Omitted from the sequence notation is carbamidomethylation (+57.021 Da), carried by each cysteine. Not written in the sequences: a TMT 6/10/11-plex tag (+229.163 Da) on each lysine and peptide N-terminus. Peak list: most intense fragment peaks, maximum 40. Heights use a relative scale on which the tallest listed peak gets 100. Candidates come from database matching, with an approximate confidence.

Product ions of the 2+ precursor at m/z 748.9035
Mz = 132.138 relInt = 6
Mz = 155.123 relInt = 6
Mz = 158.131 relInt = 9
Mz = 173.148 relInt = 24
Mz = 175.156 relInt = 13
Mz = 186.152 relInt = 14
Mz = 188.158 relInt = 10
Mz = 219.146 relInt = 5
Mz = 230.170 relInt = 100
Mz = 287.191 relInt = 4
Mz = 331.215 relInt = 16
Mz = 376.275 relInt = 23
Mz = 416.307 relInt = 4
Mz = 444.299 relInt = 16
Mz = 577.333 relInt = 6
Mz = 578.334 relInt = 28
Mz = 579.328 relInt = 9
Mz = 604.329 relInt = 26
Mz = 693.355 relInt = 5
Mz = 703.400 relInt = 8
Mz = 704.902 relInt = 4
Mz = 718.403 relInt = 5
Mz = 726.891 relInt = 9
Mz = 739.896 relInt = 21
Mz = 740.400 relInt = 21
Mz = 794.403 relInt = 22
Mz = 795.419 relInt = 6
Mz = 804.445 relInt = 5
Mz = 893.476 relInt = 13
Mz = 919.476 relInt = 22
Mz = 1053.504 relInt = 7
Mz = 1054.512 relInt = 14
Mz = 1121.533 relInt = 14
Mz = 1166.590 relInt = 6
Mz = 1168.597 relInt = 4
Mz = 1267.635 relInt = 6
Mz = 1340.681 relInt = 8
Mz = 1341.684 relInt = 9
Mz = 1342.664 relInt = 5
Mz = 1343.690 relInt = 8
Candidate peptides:
#1 TLCVTDSDK 0.99
Monoisotopic mass: 1495.7958 Da | Precursor mass error: -2.2 ppm | Bonds covered: 7 of 8 | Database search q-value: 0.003 | From protein: 60S ribosomal protein L38 (HaLaN_03898, A0A699YFM9) | Peptide ends: one end was not made by the enzyme
Annotation:
230.170: cleaved tag
331.215: b1
376.275: y1
416.307: a2
444.299: b2
578.334: y3
604.329: b3
693.355: y4
703.400: b4
739.896: p-H2O++
740.400: p-NH3++
794.403: y5
804.445: b5
893.476: y6
919.476: b6
1053.504: y7
1121.533: b8
1166.590: y8

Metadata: The sample: organism: Haematococcus pluvialis; material: extracellular vesicles from culture medium; treatment: high light (350 µmol/m2/s) and sodium acetate (45 mM) stress; extract: exosome protein extraction kit, tryptic peptides; method: TMT labelling, HPLC fractionation, LC-MS/MS. The enzyme used for digestion was trypsin.